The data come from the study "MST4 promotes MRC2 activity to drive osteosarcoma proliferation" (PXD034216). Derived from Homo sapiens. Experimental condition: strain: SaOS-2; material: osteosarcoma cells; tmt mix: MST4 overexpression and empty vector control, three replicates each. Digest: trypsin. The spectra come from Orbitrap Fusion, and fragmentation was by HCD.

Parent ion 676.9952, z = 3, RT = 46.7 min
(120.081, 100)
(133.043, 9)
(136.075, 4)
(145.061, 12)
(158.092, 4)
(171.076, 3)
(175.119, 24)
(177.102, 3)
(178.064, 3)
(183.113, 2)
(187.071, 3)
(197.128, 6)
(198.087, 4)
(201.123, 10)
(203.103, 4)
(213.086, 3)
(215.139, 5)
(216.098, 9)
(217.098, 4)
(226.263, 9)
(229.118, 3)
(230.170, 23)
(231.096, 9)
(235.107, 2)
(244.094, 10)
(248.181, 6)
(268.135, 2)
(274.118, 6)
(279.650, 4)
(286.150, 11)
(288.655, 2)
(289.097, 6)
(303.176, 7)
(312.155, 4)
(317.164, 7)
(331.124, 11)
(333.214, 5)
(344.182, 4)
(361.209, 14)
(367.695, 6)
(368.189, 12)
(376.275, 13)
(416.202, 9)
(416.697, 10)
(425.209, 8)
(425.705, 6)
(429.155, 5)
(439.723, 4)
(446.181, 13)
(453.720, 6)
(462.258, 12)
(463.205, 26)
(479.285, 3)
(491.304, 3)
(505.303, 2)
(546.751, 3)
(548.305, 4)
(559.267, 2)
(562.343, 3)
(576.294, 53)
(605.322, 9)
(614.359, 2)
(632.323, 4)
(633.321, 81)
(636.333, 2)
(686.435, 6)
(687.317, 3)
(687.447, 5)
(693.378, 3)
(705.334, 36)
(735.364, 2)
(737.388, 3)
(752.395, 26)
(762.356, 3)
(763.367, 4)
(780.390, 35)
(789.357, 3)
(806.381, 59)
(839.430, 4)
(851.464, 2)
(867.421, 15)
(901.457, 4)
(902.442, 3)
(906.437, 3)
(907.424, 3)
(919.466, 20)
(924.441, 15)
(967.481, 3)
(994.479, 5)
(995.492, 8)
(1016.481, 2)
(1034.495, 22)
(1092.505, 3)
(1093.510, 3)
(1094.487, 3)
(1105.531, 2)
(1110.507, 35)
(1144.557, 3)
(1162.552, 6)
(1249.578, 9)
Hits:
* [TMT6plex]-MTNGFSGADLTEIC[Carbamidomethyl]QR | 99%
Chemical formula: C81[13C]4H138N23[15N]O29S2
Error: +1.5 ppm
Cleavages seen: 14 of 15
Organism: Homo sapiens
Order taken from the database: E12-I13
Ions assigned:
mz,ion
120.081,imm. F
633.321,b4
806.381,y6
576.294,b3
705.334,y5
780.390,b5
1110.507,b9
463.205,y3
752.395,a5
175.119,y1
230.170,whole tag
1034.495,y8
919.466,y7
924.441,b7
867.421,b6
361.209,b1
446.181,y3-NH3
462.258,b2
145.061,int(SG)
286.150,y2-NH3
331.124,int(SGAD)
201.123,int(DL-CO)
244.094,int(GAD)
133.043,imm. C(cam)
216.098,int(TN)
231.096,int(TE)
1249.578,y11
303.176,y2
289.097,int(C[Carbamidomethyl]Q)
1162.552,y10
197.128,int(LT-H2O)
333.214,a1
215.139,int(LT)
344.182,int(LTE)
203.103,int(TE-CO)
217.098,int(FS-H2O)
763.367,b5-NH3
901.457,y7-H2O
839.430,a6
198.087,int(TN-H2O)
158.092,y1-NH3
548.305,a3
1093.510,b9-H2O M+1
906.437,b7-H2O
213.086,int(TE-H2O)
229.118,int(DL)
687.317,y5-H2O
907.424,b7-NH3
187.071,int(AD)
789.357,y6-NH3
902.442,y7-NH3
1092.505,b9-H2O
1016.481,y8-H2O
1105.531,y9
559.267,b3-NH3
235.107,int(FS)